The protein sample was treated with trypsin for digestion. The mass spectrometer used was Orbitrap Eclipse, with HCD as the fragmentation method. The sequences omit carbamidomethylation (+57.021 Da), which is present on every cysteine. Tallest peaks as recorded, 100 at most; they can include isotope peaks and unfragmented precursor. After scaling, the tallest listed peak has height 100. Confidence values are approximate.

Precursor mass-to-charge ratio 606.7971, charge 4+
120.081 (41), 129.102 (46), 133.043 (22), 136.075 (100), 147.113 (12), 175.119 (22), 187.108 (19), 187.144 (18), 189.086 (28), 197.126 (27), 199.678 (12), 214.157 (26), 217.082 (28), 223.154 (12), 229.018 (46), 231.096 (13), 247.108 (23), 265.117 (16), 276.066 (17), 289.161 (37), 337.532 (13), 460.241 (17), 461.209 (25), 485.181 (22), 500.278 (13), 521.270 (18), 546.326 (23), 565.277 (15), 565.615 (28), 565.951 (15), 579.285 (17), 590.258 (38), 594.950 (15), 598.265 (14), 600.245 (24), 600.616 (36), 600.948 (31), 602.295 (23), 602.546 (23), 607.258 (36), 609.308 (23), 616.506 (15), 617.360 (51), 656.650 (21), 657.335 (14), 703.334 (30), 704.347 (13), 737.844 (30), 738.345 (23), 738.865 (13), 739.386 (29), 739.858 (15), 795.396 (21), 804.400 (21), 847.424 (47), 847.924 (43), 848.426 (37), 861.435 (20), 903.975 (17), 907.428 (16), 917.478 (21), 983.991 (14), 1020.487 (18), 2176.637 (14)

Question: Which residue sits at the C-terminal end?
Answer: That is arginine (R).

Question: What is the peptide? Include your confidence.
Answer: QLTDCISEFLKEEKLEGDNR
Match confidence: 99%
Alternatives: none found

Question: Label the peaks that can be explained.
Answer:
ion	m/z
imm(F)	120.081
imm(C(cam))	133.043
y1	175.119
a2	214.157
y2	289.161
y4	461.209
y14^3+	565.277
y14^3+ M+1	565.615
y14^3+ M+2	565.951
y5	590.258
b5-H2O	600.245
precursor-H2O^4+	602.295
precursor-NH3^4+	602.546
y10^2+	609.308
y11-NH3^2+	657.335
y6	703.334
y12^2+	739.386
y13-NH3^2+	795.396
y14^2+	847.424
y14^2+ M+1	847.924
y14^2+ M+2	848.426
b14^2+	861.435
y15^2+	903.975
y16^2+	983.991

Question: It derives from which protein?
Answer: Ubiquitin carboxyl-terminal hydrolase 48 (USP48, Q86UV5), residues 248 to 267.

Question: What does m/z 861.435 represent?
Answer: m/z 861.435: b14^2+, the first 14 residues (QLTDCISEFLKEEK), charge 2+.

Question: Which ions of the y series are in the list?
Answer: y1, y2, y4, y5, y6, y10, y12, y14, y15 and y16.